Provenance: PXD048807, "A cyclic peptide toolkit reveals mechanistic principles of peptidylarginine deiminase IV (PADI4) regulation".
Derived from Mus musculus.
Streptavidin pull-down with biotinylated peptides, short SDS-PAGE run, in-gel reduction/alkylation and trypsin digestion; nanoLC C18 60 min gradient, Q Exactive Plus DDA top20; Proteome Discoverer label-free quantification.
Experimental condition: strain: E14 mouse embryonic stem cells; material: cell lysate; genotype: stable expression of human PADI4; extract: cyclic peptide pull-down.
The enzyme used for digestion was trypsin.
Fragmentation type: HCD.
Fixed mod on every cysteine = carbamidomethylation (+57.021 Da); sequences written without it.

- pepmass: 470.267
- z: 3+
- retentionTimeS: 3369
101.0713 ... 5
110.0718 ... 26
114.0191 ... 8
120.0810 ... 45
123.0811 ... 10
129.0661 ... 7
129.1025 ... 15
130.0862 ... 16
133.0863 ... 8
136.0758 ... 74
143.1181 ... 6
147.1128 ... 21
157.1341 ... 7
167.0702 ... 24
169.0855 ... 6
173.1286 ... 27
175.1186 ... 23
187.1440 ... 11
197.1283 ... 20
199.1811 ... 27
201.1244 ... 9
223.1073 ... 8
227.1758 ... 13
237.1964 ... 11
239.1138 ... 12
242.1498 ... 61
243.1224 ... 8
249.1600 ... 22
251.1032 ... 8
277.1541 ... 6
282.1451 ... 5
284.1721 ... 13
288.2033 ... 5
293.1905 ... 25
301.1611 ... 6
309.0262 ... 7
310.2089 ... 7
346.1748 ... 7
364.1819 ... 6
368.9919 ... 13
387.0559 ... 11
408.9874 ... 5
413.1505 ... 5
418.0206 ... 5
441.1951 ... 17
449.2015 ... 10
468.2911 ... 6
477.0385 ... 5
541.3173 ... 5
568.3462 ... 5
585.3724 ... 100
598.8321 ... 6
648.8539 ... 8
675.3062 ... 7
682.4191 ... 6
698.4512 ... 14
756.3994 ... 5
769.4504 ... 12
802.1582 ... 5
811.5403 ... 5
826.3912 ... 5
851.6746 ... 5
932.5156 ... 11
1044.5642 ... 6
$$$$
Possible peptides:
- IYSLYSTLLAHK, 99%
Modified residues: none
Calculated mass: 1407.7762 Da
Bonds covered: 8 of 11
Protein: Small subunit processome component 20 homolog (Utp20, Q5XG71)
Residues: 170-181
Protein's organism: Mus musculus
Order not shown by the fragments: I1-Y2, T7-L8, L9-A10
Explained peaks:
y1+ 147.1128
y2+ 284.1721
y4+ 468.2911
y6+ 682.4191
y7+ 769.4504
y8+ 932.5156
b2+ 277.1541
b3+ 364.1819
y1-H2O+ 129.1025
y1-NH3+ 130.0862
b3-H2O+ 346.1748
a2+ 249.1600
H immonium 110.0718
Y immonium 136.0758